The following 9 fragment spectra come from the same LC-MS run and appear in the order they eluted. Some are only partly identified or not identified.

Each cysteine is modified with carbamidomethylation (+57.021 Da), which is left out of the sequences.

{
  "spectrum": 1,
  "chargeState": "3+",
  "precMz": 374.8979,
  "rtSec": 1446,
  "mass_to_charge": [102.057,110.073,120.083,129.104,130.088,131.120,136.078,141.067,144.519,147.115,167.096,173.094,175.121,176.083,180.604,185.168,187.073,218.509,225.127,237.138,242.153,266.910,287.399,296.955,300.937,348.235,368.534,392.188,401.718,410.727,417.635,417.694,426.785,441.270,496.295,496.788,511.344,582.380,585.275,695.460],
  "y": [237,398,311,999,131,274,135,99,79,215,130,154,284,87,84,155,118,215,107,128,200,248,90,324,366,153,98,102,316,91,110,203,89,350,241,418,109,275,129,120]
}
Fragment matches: 102.06: E immonium | 110.07: H immonium | 129.10: y(1)-H2O | 130.09: y(1)-NH3 | 147.12: y(1) | 225.13: b(2)-NH3 | 242.15: b(2) | 348.24: y(6)++ | 441.27: y(8)++ | 496.30: y(9)-H2O++ | 496.79: y(9)-NH3++ | 511.34: y(4) | 582.38: y(5) | 695.46: y(6)
First choice: LQGEIAHVKK (0.95)

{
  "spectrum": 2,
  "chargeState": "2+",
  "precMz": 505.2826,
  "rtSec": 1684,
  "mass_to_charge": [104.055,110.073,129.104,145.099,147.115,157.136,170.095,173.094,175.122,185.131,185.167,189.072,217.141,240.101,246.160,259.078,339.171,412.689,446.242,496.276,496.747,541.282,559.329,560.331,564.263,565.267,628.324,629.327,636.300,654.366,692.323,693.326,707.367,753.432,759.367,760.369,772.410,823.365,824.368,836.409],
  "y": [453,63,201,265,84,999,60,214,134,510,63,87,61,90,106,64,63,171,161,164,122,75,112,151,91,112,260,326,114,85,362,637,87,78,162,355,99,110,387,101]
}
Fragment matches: 147.12: y(1) | 496.28: precursor-H2O++
First choice: KRNTSFEK (0.35); else something unlisted (0.65)

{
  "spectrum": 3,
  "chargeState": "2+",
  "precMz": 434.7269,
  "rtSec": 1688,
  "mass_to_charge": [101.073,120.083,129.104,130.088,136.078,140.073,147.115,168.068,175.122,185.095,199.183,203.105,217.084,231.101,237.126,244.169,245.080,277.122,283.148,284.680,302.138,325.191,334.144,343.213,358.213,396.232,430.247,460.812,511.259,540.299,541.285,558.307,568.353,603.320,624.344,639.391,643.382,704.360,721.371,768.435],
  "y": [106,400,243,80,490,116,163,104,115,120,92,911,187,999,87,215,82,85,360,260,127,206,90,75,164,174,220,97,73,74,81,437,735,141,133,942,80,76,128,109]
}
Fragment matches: 101.07: Q immonium | 120.08: F immonium | 136.08: Y immonium | 175.12: y(1) | 283.15: a(2) | 343.21: y(3) | 430.25: y(4) | 540.30: y(5)-H2O | 541.29: y(5)-NH3 | 558.31: y(5) | 721.37: y(6)
First choice: FYQSPAR (0.95)

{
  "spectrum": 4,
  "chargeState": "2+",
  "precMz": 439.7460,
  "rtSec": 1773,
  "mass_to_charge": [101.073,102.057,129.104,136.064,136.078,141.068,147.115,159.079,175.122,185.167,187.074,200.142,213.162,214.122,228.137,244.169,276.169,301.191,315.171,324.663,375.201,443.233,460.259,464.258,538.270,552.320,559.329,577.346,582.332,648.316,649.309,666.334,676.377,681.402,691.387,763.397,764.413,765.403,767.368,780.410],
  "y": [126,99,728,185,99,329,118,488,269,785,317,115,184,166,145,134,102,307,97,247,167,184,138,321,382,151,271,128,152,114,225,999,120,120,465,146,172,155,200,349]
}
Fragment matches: 101.07: Q immonium | 102.06: E immonium | 136.08: Y immonium | 175.12: y(1) | 185.17: a(2) | 213.16: b(2) | 324.66: y(5)-H2O++ | 375.20: y(3) | 538.27: y(4) | 648.32: y(5)-H2O | 649.31: y(5)-NH3 | 666.33: y(5) | 765.40: y(6)
First choice: LVQYAER (0.90)

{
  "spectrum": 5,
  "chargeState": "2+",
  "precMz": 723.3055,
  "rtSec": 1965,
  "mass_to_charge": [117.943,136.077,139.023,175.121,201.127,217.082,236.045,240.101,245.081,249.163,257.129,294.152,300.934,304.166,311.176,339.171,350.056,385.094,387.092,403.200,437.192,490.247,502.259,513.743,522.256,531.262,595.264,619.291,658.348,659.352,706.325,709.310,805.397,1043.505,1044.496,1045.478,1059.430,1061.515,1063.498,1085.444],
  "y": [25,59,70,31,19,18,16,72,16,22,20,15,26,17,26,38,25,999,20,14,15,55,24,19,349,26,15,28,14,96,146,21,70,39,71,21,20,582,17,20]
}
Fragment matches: nothing assigned
First choice: no confident match

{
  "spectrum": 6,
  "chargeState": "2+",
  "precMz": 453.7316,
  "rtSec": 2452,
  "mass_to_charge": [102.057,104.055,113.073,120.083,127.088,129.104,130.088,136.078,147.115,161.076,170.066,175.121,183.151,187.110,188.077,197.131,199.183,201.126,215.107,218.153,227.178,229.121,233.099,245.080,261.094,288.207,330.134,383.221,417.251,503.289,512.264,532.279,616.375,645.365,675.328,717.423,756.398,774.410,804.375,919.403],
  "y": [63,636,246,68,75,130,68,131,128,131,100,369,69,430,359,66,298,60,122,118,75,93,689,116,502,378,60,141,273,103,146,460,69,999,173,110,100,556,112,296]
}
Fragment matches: nothing assigned
First choice: no confident match

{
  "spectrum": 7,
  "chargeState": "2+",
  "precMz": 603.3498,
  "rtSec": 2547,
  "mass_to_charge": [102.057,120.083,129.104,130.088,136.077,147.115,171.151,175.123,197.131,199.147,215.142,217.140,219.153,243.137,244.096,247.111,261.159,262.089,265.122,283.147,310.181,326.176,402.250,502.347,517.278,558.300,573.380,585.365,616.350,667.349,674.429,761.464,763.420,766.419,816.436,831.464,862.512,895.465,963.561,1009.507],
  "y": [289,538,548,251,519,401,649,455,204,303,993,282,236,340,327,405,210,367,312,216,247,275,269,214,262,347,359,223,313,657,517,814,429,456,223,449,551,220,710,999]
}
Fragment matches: 102.06: a(1) | 175.12: y(1) | 215.14: a(2) | 243.14: b(2) | 326.18: b(3)-H2O | 502.35: y(4) | 573.38: y(5) | 674.43: y(6) | 761.46: y(7) | 862.51: y(8) | 963.56: y(9)
First choice: ELTTSTATIIR (0.98)
Further peaks fit a co-eluting peptide: LSNEFVDAGVR/2 at m/z 603.82, with 402.25: y(4) | 517.28: y(5) | 616.35: y(6) | 763.42: y(7)

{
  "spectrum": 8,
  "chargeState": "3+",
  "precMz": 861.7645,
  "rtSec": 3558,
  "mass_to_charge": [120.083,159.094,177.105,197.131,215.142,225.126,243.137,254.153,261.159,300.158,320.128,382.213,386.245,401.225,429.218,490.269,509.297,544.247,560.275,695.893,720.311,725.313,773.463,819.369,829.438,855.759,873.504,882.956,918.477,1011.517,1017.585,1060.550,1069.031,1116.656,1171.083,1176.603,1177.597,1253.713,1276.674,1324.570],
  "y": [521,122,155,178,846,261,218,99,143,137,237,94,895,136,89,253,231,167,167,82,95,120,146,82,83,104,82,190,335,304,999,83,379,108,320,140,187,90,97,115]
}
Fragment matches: 120.08: F immonium | 159.09: W immonium | 197.13: internal VP | 215.14: a(2) | 225.13: b(2)-H2O | 243.14: b(2) | 261.16: y(3) | 300.16: b(3) | 320.13: internal GFD | 401.23: internal VPFG | 429.22: b(4)-H2O | 490.27: y(5) | 509.30: y(10)++ | 544.25: b(5)-H2O | 695.89: y(13)++ | 725.31: b(12)-H2O++ | 773.46: y(8) | 855.76: precursor-H2O+++ | 882.96: y(16)++ | 918.48: y(17)++ | 1011.52: y(18)++ | 1017.59: y(10) | 1069.03: y(19)++ | 1116.66: y(11) | 1171.08: y(21)++ | 1253.71: y(12)
First choice: ELGFDWADQMHHVPFGLITQGGK (0.99)

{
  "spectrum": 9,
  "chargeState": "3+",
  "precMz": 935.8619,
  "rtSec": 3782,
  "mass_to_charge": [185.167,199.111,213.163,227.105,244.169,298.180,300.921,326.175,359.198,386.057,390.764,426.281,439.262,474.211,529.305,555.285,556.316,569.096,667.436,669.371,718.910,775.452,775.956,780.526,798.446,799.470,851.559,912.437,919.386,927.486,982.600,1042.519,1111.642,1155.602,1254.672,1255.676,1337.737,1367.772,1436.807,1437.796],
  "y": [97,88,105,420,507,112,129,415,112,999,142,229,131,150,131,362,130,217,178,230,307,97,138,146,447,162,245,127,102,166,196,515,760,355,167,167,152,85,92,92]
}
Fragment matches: 185.17: internal VL-CO | 199.11: internal PT | 213.16: internal VL | 227.11: internal EP | 244.17: y(2) | 326.18: internal LDP | 359.20: y(3) | 390.76: b(8)++ | 426.28: b(9)++ | 529.31: y(5) | 555.29: internal PTAGLD | 667.44: b(7) | 780.53: b(8) | 798.45: y(8) | 851.56: b(9) | 927.49: y(9) | 982.60: b(10) | 1042.52: y(10) | 1111.64: b(11) | 1155.60: y(11) | 1254.67: y(12) | 1255.68: y(12) iso1
First choice: RVAIAGVLAMEP[+15.9949]DVLVLDEPTAGLDPK (0.60); else RVAIAGVLAM[+15.9949]EPDVLVLDEPTAGLDPK (0.30)
Too few site-determining ions to place the modification firmly.

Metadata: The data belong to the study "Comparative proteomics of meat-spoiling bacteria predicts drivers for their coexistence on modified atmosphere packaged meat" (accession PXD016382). Experimental condition: material: bacterial cells; medium: meat simulation medium; time: exponential growth phase. Protease used: trypsin. These are HCD spectra acquired on Q Exactive HF-X.